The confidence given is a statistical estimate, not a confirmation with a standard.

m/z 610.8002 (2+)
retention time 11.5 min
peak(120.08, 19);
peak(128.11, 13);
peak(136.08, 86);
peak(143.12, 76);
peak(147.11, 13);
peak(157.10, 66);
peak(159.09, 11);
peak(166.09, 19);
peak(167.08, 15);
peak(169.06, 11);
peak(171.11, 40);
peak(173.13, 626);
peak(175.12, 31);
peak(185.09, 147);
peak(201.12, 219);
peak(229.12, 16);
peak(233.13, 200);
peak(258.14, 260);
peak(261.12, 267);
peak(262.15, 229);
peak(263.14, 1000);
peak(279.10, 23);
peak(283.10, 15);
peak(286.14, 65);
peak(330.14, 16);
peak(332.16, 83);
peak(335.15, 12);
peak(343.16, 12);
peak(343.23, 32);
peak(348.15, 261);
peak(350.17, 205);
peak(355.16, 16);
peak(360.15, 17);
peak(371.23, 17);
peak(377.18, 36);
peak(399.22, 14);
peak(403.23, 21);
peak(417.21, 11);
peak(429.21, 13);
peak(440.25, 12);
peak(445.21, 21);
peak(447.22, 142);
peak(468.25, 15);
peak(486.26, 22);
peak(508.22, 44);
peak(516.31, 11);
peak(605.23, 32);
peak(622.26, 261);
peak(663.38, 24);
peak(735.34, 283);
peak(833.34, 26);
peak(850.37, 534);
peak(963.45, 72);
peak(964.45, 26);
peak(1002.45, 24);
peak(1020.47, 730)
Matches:
1) SLGLDINMDSR	99%
Mods: none | Formula: C49H85N15O19S | Monoisotopic mass: 1219.5867 Da | Mass error: -0.7 ppm | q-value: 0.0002
Fragment annotation: 143.12 int LG-28 | 171.11 int LG | 173.13 a2 | 175.12 y1 | 201.12 b2 | 229.12 int LD | 258.14 b3 | 262.15 y2 | 286.14 int GLD | 343.16 int DIN | 343.23 a4 | 360.15 y3-17 | 371.23 b4 | 377.18 y3 | 399.22 int LGLD | 468.25 b5-18 | 486.26 b5 | 508.22 y4 | 605.23 y5-17 | 622.26 y5 | 735.34 y6 | 833.34 y7-17 | 850.37 y7 | 963.45 y8 | 1020.47 y9

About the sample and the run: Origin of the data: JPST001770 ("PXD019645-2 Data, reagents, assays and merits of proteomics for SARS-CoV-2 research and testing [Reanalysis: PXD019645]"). The digest was prepared with trypsin. Mass spectrometer: Orbitrap Fusion Lumos.